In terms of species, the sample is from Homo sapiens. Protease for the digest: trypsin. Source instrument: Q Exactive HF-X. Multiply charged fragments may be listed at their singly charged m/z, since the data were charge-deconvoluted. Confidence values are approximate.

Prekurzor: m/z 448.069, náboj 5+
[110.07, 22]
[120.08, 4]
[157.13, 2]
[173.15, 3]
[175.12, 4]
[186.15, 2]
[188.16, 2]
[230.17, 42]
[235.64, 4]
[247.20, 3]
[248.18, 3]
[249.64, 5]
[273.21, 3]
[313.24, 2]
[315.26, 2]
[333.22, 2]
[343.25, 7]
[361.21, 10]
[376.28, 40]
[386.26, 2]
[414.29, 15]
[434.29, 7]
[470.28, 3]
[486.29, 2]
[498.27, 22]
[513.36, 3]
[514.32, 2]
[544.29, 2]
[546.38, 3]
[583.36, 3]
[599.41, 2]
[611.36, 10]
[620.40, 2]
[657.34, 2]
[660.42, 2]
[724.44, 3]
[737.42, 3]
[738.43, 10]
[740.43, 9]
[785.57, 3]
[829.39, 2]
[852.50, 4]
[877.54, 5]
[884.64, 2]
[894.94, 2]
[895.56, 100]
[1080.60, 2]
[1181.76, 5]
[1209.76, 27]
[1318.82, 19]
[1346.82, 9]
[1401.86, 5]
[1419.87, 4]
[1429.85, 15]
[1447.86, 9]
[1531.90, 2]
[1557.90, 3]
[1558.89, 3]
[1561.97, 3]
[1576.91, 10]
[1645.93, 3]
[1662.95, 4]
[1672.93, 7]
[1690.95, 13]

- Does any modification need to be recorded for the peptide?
  Yes. To be listed: a TMT 6/10/11-plex tag on the N-terminus, a TMT 6/10/11-plex tag on K6 and a TMT 6/10/11-plex tag on K13.

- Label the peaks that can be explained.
  376.28 [y1], 546.38 [y3], 660.42 [y4], 361.21 [b1], 498.27 [b2], 249.64 [b2++], 611.36 [b3], 724.44 [b4], 852.50 [b5], 1209.76 [b6], 1346.82 [b7], 1447.86 [b8], 1576.91 [b9], 1690.95 [b10], 1429.85 [b8-H2O], 1558.89 [b9-H2O], 1672.93 [b10-H2O], 333.22 [a1], 470.28 [a2], 583.36 [a3], 1181.76 [a6], 1318.82 [a7], 1419.87 [a8], 1662.95 [a10], 599.41 [int. LQK[TMT6plex]], 110.07 [imm(H)], 230.17 [whole tag]

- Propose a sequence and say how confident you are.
  [TMT6plex]-MHILQK[TMT6plex]HTENVAK[TMT6plex] (99%)

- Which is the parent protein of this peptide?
  Transcriptional repressor CTCF (CTCF, P49711), residues 424 to 436.

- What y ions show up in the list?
  y1, y3 and y4.

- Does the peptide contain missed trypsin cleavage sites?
  Missed cleavages: 1; C-terminal to K6.